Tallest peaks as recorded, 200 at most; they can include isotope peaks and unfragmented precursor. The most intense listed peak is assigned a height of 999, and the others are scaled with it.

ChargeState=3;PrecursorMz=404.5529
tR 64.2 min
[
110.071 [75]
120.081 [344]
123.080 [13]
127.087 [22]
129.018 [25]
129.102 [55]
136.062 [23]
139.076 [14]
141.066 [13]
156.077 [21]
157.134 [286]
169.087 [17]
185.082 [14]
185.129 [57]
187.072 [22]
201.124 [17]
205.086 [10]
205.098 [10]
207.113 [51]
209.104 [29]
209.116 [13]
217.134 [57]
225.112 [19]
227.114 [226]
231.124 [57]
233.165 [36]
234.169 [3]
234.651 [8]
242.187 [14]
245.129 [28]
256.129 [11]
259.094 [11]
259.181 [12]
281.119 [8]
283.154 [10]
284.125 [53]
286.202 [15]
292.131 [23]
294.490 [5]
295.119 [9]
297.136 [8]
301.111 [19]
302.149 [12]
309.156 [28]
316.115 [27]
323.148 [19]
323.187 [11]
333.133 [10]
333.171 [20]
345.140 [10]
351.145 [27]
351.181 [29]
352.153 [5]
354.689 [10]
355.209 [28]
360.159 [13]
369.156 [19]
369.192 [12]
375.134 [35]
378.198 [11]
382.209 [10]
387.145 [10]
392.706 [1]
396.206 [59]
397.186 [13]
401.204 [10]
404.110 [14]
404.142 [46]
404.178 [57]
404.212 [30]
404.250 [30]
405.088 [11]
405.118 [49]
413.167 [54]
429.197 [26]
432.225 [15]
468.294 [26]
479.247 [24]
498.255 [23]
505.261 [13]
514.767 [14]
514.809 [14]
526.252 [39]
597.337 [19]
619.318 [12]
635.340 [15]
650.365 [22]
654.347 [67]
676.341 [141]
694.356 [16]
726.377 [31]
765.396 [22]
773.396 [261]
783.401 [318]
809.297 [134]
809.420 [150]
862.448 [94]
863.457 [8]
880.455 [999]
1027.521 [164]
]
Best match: ALFPGEELKHA
Confidence in the match: high
PTMs: none
Chemical formula: C56H86N14O16
Theoretical neutral mass: 1210.6346 Da
Mass error: +1.9 ppm
Protein: Krueppel-like factor 5 (KLF5, Q13887)
Location: 44-54
Neutral mass: 1210.637 Da
Order taken from the database: A1-L2, H10-A11
What each peak is:
* 880.455 = y8
* 120.081 = imm. F
* 783.401 = y7
* 157.134 = a2
* 227.114 = y2
* 1027.521 = y9
* 862.448 = y8-H2O
* 110.071 = imm. H
* 654.347 = internal PGEELK
* 185.129 = b2
* 217.134 = internal FP-CO
* 413.167 = internal PGEE
* 284.125 = internal PGE
* 526.252 = internal PGEEL
* 726.377 = y6
* 209.104 = y2-H2O
* 245.129 = internal FP
* 355.209 = y3
* 316.115 = internal GEE
* 468.294 = y4
* 429.197 = internal GEEL
* 765.396 = y7-H2O
* 187.072 = internal GE
* 597.337 = y5
* 242.187 = internal LK
* 505.261 = y9-H2O++
* 302.149 = internal FPG
* 259.094 = internal EE
* 354.689 = y6-H2O++
* 863.457 = y8-H2O isotope
* 234.651 = y4++

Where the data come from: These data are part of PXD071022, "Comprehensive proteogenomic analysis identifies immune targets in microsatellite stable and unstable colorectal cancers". In terms of species, the sample is from Homo sapiens. The sample: material: primary tumor tissue (colon); clinical group: colorectal adenocarcinoma; extract: HLA class I peptides (W6/32 immunoprecipitation). The workflow contained no protease digestion step. Spectra from Orbitrap Ascend.